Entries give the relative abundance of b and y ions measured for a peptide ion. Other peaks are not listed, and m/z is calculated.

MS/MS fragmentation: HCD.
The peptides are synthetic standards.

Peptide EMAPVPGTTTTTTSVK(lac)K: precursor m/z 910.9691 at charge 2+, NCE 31
147.113 15 y1
261.090 14 b2
332.127 11 b3
347.229 12 y2
429.180 8 b4
446.297 2 y3
528.249 3 b5
533.329 4 y4
634.377 6 y5
647.348 76 y12 2+
682.323 1 b7
696.883 4 y13 2+
735.425 4 y6
745.409 6 y14 2+
783.371 1 b8
836.472 9 y7
846.448 9 y16 2+
937.520 5 y8
1086.514 2 b11
1139.615 5 y10
1196.637 6 y11
1293.690 100 y12
1375.641 1 b14
1489.811 9 y14
1560.848 3 y15

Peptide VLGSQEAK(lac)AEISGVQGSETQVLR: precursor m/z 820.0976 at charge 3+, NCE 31
175.119 44 y1
213.160 16 b2
270.181 1 b3
288.203 18 y2
357.213 5 b4
373.214 6 y6 2+
387.271 7 y3
416.730 1 y7 2+
443.237 19 b8 2+
445.241 2 y8 2+
478.756 11 b9 2+
485.272 9 b5
509.270 10 y9 2+
515.330 3 y4
543.277 14 b10 2+
587.315 1 y11 2+
599.819 5 b11 2+
614.314 17 b6
616.378 25 y5
643.335 1 b12 2+
671.846 4 b13 2+
685.352 11 b7
687.373 2 y13 2+
745.420 13 y6
785.410 2 b15 2+
832.452 20 y7
857.436 5 b17 2+
885.468 16 b8
887.471 1 y16 2+
889.474 100 y8
956.505 24 b9
1017.532 84 y9
1051.540 1 y19 2+
1085.547 29 b10
1173.622 16 y11
1198.631 6 b11
1260.654 22 y12
1342.685 1 b13
1373.738 3 y13
1573.818 1 y15

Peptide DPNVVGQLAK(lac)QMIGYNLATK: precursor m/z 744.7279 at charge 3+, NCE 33
147.113 23 y1
213.087 9 b2
248.160 14 y2
319.198 17 y3
327.130 24 b3
426.198 38 b4
432.282 9 y4
525.267 26 b5
546.325 14 y5
547.796 8 b10 2+
582.288 6 b6
709.388 16 y6
710.347 20 b7
766.409 100 y7
823.431 31 b8
879.493 57 y8
894.468 51 b9
1010.534 33 y9
1010.548 33 y18 2+
1094.584 11 b10
1138.593 20 y10

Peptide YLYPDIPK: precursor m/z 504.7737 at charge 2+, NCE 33
147.113 10 y1
244.166 100 y2
277.155 43 b2
285.168 8 y5 2+
357.250 20 y3
366.700 3 y6 2+
440.218 1 b3
472.277 7 y4
569.329 62 y5
732.393 59 y6
845.477 10 y7